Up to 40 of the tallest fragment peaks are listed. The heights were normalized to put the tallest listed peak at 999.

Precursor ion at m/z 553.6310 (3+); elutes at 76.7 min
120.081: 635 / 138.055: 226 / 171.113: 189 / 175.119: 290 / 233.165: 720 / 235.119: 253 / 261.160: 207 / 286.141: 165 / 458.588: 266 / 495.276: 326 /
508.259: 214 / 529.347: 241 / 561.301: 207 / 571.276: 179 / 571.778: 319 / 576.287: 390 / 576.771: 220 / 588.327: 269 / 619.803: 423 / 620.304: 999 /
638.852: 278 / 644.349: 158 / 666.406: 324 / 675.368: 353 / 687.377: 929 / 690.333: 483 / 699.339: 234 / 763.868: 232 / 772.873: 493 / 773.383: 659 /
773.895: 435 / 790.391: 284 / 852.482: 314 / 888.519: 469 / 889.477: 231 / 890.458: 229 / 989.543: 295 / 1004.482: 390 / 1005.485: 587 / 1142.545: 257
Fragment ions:
171.113 → b2
175.119 → y1
286.141 → b3
458.588 → y12 3+
495.276 → y8 2+
529.347 → y5
571.276 → b6
588.327 → y10 2+
638.852 → y11 2+
666.406 → y6
687.377 → y12 2+
852.482 → y7
989.543 → y8
Assignment: LGDPTSVHWHGIALR
How sure: confident, 99%
Other candidates: none in contention
PTMs: none
Monoisotopic mass: 1657.8689 Da
Error: +1.4 ppm
Share of listed intensity explained: 28%
Cleavages seen: 10 of 14
From protein: Multicopper oxidase MmcO (mmcO, I6WZK7)
Residues: 113-127
Protein's organism: Mycobacterium tuberculosis
Residues whose order the peaks leave open: L1-G2, G11-L14

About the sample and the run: This sample is of Mycobacterium tuberculosis H37Rv origin. Enzymatic digestion was performed using trypsin. Measured on Orbitrap Eclipse.